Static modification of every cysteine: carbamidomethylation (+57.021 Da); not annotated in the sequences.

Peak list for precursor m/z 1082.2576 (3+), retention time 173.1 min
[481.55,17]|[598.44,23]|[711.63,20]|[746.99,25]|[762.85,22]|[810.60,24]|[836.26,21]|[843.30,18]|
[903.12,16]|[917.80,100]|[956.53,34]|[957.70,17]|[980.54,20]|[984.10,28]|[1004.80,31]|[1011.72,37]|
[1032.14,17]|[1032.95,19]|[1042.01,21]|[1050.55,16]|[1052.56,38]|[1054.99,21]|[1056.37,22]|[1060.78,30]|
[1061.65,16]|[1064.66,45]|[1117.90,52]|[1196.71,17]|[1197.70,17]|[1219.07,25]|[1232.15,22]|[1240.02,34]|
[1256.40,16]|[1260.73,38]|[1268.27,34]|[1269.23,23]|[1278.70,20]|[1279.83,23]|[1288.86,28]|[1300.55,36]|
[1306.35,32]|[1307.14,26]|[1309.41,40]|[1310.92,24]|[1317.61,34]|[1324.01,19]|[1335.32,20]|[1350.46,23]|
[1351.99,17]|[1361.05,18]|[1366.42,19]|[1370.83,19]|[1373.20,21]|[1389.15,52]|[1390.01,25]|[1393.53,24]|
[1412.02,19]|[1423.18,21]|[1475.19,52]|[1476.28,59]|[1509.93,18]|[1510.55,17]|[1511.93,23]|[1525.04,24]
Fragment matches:
598.44: y6
711.63: y7 +I
810.60: y8 +V
1196.71: y12
1525.04: y15 +ITN
1219.07: y24(2+)
1279.83: b13
917.80: b18(2+)
1060.78: b21(2+) +TNA
1117.90: b22(2+) +D
1475.19: b29(2+)
1510.55: b30(2+) +A
Candidate: NIPGVQVTTAQGLNVLDITNADSLVITEAAAK[Label:13C(6)15N(2)] (probable, 90%)
Modifications: a heavy SILAC label on K32 | Elemental formula: C134[13C]6H238N36[15N]2O49 | Bond coverage: 12 of 31 | Source protein: Large ribosomal subunit protein uL4 (rplD, A6QJ91) | Organism: Staphylococcus aureus

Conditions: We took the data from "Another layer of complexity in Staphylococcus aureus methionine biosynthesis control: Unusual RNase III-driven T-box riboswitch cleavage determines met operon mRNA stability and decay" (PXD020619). Source species: Staphylococcus aureus subsp. aureus str. Newman. Protease for the digest: trypsin. Fragmentation type: CID. Fragment masses are of low resolution, good to about 0.5 m/z.